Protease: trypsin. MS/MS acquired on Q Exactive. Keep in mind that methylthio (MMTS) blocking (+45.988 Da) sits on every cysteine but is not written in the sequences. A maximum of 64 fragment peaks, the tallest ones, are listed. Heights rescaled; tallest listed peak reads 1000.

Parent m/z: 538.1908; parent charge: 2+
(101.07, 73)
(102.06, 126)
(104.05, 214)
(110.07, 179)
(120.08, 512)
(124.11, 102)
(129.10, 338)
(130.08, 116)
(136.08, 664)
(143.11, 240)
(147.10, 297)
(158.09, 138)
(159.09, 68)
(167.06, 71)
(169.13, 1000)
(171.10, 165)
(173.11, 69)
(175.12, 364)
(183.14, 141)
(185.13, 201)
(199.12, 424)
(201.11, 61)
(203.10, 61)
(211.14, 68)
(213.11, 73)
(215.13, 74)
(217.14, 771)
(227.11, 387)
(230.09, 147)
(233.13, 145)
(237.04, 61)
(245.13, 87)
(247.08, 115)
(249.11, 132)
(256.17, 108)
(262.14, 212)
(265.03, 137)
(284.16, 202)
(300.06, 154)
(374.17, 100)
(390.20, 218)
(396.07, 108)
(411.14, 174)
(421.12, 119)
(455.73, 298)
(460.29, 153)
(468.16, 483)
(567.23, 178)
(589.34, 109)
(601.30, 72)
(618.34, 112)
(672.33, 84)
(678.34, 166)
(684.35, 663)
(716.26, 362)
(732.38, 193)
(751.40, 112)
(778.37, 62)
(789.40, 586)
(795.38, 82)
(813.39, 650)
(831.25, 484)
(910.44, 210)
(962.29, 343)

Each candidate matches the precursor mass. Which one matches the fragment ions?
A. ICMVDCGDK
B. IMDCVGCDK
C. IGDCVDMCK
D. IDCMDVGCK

Candidate B, IMDCVGCDK.

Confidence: high, 99%
Annotation: imm(M) at 104.05; a2 at 217.14; b2 at 245.13; y2 at 262.14; int MDC at 396.07; y3 at 411.14; int DCVG at 421.12; y4 at 468.16; y5 at 567.23; y7 at 831.25; y8 at 962.29